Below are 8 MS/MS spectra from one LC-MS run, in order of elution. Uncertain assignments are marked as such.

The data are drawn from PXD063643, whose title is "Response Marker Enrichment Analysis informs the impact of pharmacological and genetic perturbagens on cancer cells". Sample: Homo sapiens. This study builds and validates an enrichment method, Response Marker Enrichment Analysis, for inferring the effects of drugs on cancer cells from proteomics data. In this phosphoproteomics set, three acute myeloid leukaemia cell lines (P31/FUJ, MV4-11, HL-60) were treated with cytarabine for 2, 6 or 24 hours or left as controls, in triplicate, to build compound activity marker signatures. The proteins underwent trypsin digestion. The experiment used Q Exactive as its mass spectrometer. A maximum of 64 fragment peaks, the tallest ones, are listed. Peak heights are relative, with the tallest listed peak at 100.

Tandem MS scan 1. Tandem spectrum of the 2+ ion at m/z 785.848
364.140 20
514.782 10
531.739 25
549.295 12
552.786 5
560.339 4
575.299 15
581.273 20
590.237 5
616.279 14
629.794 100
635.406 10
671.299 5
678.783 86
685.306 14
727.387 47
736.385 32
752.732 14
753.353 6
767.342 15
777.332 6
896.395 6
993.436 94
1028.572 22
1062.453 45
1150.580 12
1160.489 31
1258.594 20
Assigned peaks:
  629.794 y12-98^2+
  993.436 y9
  678.783 y12^2+
  1062.453 y10-98
  531.739 y10-98^2+
  1258.594 y12-98
  581.273 y11-98^2+
  767.342 y7
  896.395 y8
  777.332 precursor-17^2+
Proposed peptide: LTPVS[Phospho]PESSSTEEK
Assignment confidence: very likely, 90%

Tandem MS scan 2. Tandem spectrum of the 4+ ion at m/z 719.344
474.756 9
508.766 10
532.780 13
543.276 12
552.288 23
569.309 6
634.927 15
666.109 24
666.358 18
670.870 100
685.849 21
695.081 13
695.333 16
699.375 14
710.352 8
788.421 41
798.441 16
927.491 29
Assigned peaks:
  788.421 y15^2+
  927.491 y9
  798.441 y8
  699.375 y7
  532.780 y10^2+
Proposed peptide: SVRPIHS[Phospho]STSS[Phospho]PTISIHEVGHTGVTK
Assignment confidence: long shot, 10%
Could also be: SVRPIHSS[Phospho]TSS[Phospho]PTISIHEVGHTGVTK (long shot, 10%); S[Phospho]VRPIHSSTSS[Phospho]PTISIHEVGHTGVTK (long shot, 10%); SVRPIHSST[Phospho]SS[Phospho]PTISIHEVGHTGVTK (long shot, 5%)
Positional isomers that this scan does not fully resolve.

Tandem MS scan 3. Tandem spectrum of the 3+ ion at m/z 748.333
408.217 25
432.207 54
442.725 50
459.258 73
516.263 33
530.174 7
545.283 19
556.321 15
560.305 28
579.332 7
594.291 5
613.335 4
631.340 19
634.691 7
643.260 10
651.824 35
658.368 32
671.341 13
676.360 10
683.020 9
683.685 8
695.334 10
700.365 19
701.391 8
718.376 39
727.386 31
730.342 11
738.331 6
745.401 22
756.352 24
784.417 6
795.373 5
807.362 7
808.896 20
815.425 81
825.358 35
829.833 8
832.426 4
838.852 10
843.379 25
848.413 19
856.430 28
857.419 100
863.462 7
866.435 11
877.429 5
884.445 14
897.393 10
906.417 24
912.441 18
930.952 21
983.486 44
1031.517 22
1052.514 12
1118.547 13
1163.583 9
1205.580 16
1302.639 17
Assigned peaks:
  857.419 y16^2+
  815.425 y8
  459.258 y4
  432.207 b4-98
  442.725 y9-98^2+
  718.376 y7
  825.358 b7-18
  651.824 y13-98^2+
  516.263 y10-98^2+
  658.368 b6-98
  560.305 y5
  843.379 b7
  408.217 y8^2+
  756.352 b6
  1031.517 y10-98
  745.401 b7-98
  848.413 y16-18^2+
  545.283 b5-98
  700.365 y7-18
  631.340 y6
  912.441 y17-18^2+
  1302.639 y13-98
  1205.580 y12-98
  884.445 y9-98
  1118.547 y11-98
  643.260 b5
  695.334 y14-98^2+
  1163.583 b11-98
  530.174 b4
  738.331 b6-18
  613.335 y6-18
Proposed peptide: S[Phospho]PHQLLSPSSFS[Phospho]PSATPSQK
Assignment confidence: near certain, 99%

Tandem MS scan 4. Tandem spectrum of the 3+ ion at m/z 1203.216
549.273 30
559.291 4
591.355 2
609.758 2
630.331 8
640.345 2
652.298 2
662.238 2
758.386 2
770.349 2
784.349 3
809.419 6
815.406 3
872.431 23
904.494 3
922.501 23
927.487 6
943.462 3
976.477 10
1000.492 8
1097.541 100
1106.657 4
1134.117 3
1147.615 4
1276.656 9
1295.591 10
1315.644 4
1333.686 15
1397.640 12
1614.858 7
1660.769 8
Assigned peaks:
  1097.541 y15
  549.273 y15^2+
  872.431 y12
  1397.640 y19
  1000.492 y14
  630.331 y8
  559.291 y7
  943.462 y13
  815.406 y11
  758.386 y10
Proposed peptide: ES[Phospho]PRPLQLPGAEGPAISDGEEGGGEPGAGGGAAGAAGAGR
Assignment confidence: long shot, 30%
Could also be: ESPRPLQLPGAEGPAIS[Phospho]DGEEGGGEPGAGGGAAGAAGAGR (long shot, 25%)
Positional isomers that this scan does not fully resolve.

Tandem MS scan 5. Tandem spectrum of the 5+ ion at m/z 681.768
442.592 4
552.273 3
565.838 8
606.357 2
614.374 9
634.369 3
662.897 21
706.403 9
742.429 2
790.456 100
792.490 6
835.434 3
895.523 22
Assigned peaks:
  790.456 y15^2+
  895.523 y17^2+
  662.897 y12^2+
  706.403 y13^2+
  614.374 y11^2+
  565.838 y10^2+
  792.490 y7
  835.434 b8-18
Proposed peptide: ILEGPQQSLSGS[Phospho]PLQPIPASPPPQIPPGLRPR
Assignment confidence: toss-up, 40%
Could also be: ILEGPQQSLS[Phospho]GSPLQPIPASPPPQIPPGLRPR (long shot, 10%); ILEGPQQS[Phospho]LSGSPLQPIPASPPPQIPPGLRPR (long shot, 10%)
Positional isomers that this scan does not fully resolve.

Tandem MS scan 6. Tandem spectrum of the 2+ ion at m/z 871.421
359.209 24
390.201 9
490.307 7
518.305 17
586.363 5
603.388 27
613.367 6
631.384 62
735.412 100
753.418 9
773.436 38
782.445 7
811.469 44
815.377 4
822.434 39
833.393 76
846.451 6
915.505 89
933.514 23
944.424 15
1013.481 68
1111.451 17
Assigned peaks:
  735.412 y7-98
  833.393 y7
  1013.481 y9-98
  631.384 b5
  811.469 b7-98
  822.434 precursor-98^2+
  603.388 a5
  359.209 y3
  518.305 b4
  1111.451 y9
  390.201 int FEL
  490.307 a4
  613.367 b5-18
  815.377 y7-18
Proposed peptide: KFELLPT[Phospho]PPLS[Phospho]PSR
Assignment confidence: very likely, 85%

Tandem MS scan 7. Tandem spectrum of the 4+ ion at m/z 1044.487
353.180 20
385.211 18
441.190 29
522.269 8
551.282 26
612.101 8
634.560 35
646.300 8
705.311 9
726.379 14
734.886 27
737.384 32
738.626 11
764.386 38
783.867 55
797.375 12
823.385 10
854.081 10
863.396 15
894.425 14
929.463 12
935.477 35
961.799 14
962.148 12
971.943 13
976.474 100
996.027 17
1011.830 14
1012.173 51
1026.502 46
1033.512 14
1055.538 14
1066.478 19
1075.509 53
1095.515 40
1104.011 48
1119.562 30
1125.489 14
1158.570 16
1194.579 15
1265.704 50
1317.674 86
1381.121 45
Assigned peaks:
  976.474 y8
  1317.674 b14
  783.867 y13^2+
  1075.509 y19-98^2+
  1104.011 y20-98^2+
  1381.121 y24^2+
  764.386 y6
  935.477 b10
  737.384 b8
  1119.562 b12
  734.886 y13-98^2+
  551.282 b6-18
  353.180 int APSP
  385.211 b4
  1158.570 y10-98
Proposed peptide: LAEAPSPAPTPSPTPVEDLGPQTSTS[Phospho]PGRLS[Phospho]PDFAEELR
Assignment confidence: toss-up, 45%
Could also be: LAEAPSPAPTPSPTPVEDLGPQTS[Phospho]TSPGRLS[Phospho]PDFAEELR (long shot, 25%); LAEAPSPAPTPSPTPVEDLGPQT[Phospho]STSPGRLS[Phospho]PDFAEELR (long shot, 15%); LAEAPSPAPTPSPTPVEDLGPQTST[Phospho]SPGRLS[Phospho]PDFAEELR (long shot, 5%)
Positional isomers that this scan does not fully resolve.

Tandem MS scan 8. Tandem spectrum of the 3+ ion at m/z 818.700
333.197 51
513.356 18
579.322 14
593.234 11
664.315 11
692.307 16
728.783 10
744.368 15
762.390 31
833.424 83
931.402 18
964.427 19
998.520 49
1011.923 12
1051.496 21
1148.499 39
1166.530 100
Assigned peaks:
  1166.530 y11-98
  833.424 y8-98
  762.390 y7-98
  1051.496 y10-98
  964.427 b9
  931.402 y8
  692.307 b6
  579.322 y5
  593.234 b5
  664.315 a6
Proposed peptide: LC[Carbamidomethyl]DFGVSGQLIDSMANS[Phospho]FVGTR
Assignment confidence: very likely, 85%